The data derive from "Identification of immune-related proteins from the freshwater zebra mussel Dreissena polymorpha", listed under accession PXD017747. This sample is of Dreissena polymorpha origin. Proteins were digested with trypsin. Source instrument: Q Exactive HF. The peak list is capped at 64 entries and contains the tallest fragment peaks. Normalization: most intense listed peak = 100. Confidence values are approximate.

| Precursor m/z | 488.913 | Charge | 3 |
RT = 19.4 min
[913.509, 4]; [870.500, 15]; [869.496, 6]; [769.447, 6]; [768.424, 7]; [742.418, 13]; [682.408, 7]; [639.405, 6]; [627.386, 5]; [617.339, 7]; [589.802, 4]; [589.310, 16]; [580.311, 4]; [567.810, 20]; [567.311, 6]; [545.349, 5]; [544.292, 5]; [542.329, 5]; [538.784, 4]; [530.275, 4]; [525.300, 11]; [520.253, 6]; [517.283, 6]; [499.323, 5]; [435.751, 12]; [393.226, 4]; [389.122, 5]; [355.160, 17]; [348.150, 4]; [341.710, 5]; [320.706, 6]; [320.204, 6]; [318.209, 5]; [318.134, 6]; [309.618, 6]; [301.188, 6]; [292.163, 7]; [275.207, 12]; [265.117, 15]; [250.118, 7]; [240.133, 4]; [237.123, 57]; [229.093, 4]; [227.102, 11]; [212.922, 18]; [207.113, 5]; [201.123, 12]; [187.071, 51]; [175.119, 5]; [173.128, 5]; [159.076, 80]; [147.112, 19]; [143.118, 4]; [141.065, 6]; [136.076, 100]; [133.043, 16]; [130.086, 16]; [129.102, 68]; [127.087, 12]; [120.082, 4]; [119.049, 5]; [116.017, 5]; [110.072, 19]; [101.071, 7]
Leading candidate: YKNNC(cam)PEQLK(carb)K - 70% or anything else - 30%
Interpreted peaks:
147.112  y1
318.209  y2
393.226  y6^2
530.275  y8^2
292.163  b2
520.253  b4
129.102  y1-18
130.086  y1-17
301.188  y2-17
542.329  y4-17
768.424  y6-17
355.160  internal-PEQ
389.122  internal-NNC(cam)
101.071  imm. Q
133.043  imm. C(cam)
136.076  imm. Y